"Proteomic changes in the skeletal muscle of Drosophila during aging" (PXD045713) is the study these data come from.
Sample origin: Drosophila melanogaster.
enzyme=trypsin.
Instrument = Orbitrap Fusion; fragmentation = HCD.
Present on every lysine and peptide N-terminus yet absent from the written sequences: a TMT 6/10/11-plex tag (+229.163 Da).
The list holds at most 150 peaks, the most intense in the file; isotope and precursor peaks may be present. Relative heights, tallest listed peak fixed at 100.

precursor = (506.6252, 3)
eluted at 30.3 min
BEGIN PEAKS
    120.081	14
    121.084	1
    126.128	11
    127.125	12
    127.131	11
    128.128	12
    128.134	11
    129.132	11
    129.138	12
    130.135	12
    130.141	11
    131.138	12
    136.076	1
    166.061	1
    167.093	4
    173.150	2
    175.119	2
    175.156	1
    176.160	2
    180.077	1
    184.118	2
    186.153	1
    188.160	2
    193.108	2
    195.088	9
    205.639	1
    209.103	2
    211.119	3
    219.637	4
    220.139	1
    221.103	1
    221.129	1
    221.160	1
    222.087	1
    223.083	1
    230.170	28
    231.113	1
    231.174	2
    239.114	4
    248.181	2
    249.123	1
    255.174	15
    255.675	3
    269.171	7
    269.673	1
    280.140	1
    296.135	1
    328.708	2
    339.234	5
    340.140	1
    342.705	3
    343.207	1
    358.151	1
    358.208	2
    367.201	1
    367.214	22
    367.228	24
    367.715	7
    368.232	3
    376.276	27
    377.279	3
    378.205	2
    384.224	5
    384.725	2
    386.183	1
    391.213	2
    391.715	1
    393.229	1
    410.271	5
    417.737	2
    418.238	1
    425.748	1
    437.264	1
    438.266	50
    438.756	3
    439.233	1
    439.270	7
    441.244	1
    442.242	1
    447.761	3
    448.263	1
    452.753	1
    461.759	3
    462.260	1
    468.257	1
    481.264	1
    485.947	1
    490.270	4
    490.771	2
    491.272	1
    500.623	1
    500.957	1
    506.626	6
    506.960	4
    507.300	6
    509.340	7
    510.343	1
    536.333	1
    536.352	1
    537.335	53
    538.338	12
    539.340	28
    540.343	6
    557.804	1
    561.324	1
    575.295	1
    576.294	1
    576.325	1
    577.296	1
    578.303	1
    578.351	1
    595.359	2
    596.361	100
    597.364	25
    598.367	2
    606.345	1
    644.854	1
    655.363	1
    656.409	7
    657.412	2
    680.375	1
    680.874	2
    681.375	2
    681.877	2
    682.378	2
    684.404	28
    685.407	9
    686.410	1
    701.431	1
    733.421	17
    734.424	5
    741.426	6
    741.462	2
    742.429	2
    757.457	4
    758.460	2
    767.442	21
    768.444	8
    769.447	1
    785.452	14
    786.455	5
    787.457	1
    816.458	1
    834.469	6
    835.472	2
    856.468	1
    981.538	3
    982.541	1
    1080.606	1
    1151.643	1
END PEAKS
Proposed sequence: HAVFTHGYK
Confidence: 99%
Elemental formula: C66[13C]8H110N16[15N]2O16
Error: -1.2 ppm
Intensity explained: 89%
Bond coverage: 8 of 8
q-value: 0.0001
Order not fixed by the main ion series: none
Labelled peaks: 376.276 is y1+ | 539.340 is y2+ | 596.361 is y3+ | 733.421 is y4+ | 367.214 is y4++ | 834.469 is y5+ | 417.737 is y5++ | 981.538 is y6+ | 1080.606 is y7+ | 1151.643 is y8+ | 576.325 is y8++ | 367.228 is b1+ | 184.118 is b1++ | 438.266 is b2+ | 219.637 is b2++ | 537.335 is b3+ | 269.171 is b3++ | 684.404 is b4+ | 342.705 is b4++ | 785.452 is b5+ | 393.229 is b5++ | 461.759 is b6++ | 490.270 is b7++ | 578.351 is y3-H2O+ | 816.458 is y5-H2O+ | 767.442 is b5-H2O+ | 384.224 is b5-H2O++ | 452.753 is b6-H2O++ | 481.264 is b7-H2O++ | 339.234 is a1+ | 410.271 is a2+ | 509.340 is a3+ | 656.409 is a4+ | 757.457 is a5+ | 500.623 is precursor-H2O+++ | 506.626 is precursor+++ | 167.093 is int(HG-CO) | 195.088 is int(HG) | 211.119 is int(TH-CO) | 221.103 is int(TH-H2O) | 221.129 is int(FT-CO) | 231.113 is int(FT-H2O) | 239.114 is int(TH) | 249.123 is int(FT) | 296.135 is int(THG) | 358.151 is int(HGY) | 386.183 is int(FTH) | 120.081 is imm(F) | 136.076 is imm(Y) | 230.170 is cleaved tag | 126.128 is reporter ion | 127.125 is reporter ion | 127.131 is reporter ion | 128.128 is reporter ion | 128.134 is reporter ion | 129.132 is reporter ion | 129.138 is reporter ion | 130.135 is reporter ion | 130.141 is reporter ion | 131.138 is reporter ion | 121.084 is imm(F) iso1 | 220.139 is b2++ iso1 | 231.174 is cleaved tag iso1 | 269.673 is b3++ iso1 | 343.207 is b4++ iso1 | 367.715 is y4++ iso1 | 368.232 is b1+ iso1 | 377.279 is y1+ iso1 | 384.725 is b5-H2O++ iso1 | 418.238 is y5++ iso1 | 439.270 is b2+ iso1 | 462.260 is b6++ iso1 | 490.771 is b7++ iso1 | 491.272 is b7++ iso2 | 500.957 is precursor-H2O+++ iso1 | 506.960 is precursor+++ iso1 | 510.343 is a3+ iso1 | 538.338 is b3+ iso1 | 540.343 is y2+ iso1 | 597.364 is y3+ iso1 | 598.367 is y3+ iso2 | 657.412 is a4+ iso1 | 685.407 is b4+ iso1 | 686.410 is b4+ iso2 | 734.424 is y4+ iso1 | 758.460 is a5+ iso1 | 768.444 is b5-H2O+ iso1 | 769.447 is b5-H2O+ iso2 | 786.455 is b5+ iso1 | 787.457 is b5+ iso2 | 835.472 is y5+ iso1 | 982.541 is y6+ iso1